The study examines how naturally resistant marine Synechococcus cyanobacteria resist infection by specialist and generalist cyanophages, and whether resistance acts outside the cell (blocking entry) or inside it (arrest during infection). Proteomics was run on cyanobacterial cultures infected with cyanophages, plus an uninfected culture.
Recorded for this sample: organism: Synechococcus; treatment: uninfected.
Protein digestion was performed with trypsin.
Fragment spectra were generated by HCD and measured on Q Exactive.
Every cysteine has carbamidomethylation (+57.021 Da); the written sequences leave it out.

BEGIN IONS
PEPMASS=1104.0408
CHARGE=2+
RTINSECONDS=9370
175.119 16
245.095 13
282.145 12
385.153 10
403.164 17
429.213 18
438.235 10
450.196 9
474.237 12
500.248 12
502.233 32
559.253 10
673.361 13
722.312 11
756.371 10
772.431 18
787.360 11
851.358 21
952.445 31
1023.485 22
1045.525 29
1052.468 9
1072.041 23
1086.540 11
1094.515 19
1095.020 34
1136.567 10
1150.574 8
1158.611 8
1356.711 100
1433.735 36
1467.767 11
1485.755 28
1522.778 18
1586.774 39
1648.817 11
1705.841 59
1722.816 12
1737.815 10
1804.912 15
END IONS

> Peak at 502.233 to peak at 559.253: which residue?
The gap comes to 57.020. The residue that fits is glycine (G), residue mass 57.021.

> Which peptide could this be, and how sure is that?
M(+15.99)PSAVGYQ(+0.98)PTLGTDVGALQER
Match confidence: fairly high, 95%
Alternatives: nothing close

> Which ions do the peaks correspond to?
y1 175.119
y6 673.361
y7 772.431
y10 1045.525
y11 1158.611
y13 1356.711
y14 1485.755
y15 1648.817
y16 1705.841
y17 1804.912
b2 245.095
b4 403.164
b5 502.233
b6 559.253
b7 722.312
b8 851.358
b4-18 385.153
b5-64 438.235
b8-64 787.360
a5 474.237
prec-64^2 1072.041
prec-18^2 1095.020

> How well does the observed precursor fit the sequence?
Error +4.3 ppm vs. calculated m/z 1104.0361.

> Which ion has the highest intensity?
Assignment for m/z 1356.711: y13, i.e. the last 13 residues (PTLGTDVGALQER), charge 1+.